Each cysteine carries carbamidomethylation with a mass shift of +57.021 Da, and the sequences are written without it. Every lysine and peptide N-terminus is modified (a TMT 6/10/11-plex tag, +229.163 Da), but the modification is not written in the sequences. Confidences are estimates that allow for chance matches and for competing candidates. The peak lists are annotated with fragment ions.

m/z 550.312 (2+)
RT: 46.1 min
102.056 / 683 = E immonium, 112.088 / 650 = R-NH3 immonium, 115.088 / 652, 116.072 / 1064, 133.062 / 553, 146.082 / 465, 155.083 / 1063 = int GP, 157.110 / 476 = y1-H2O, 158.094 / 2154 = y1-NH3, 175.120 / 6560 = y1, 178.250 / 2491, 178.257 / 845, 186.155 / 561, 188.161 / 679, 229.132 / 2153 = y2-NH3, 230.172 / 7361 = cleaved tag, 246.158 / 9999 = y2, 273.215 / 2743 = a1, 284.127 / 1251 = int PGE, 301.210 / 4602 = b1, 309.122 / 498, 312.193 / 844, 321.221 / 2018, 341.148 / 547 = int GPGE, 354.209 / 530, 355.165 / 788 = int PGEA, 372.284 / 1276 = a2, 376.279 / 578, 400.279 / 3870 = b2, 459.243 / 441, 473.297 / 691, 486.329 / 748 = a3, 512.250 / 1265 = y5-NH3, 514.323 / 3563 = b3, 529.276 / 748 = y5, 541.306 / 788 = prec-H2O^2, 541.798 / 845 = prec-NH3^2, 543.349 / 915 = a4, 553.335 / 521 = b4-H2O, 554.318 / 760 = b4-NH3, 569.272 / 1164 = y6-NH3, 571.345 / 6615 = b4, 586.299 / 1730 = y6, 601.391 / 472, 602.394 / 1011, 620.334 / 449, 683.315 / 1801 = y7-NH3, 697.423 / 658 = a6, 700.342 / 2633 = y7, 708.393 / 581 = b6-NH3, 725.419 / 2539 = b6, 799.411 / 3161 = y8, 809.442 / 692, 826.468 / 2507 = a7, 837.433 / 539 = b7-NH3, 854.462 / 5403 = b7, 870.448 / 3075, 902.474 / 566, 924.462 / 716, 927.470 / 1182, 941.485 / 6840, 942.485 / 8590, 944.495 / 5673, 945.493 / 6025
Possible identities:
  AVNGPGEAR: almost certain
Mods: only the fixed ones | Chemical formula: C43[13C]4H79N14[15N]O15 | Theoretical neutral mass: 1098.5985 Da | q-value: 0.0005 | From protein: 4-hydroxy-3-methylbut-2-en-1-yl diphosphate synthase (flavodoxin) (ispG, B8FR29) | Protein positions: 303-311 | Species: Desulfitobacterium hafniense | Precursor neutral mass: 1098.609 Da | Specificity: one end was not made by the enzyme | Residues whose order the peaks leave open: P5-G6

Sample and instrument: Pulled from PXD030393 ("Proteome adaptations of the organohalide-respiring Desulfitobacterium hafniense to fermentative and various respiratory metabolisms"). organism=Desulfitobacterium hafniense DCB-2. Conditions of this sample: strain: DCB-2; material: cells; extract: OFF-Gel peptide fraction; fraction: 06. The proteins were cleaved with trypsin. Spectra were acquired by HCD fragmentation; the instrument was Orbitrap Fusion Lumos.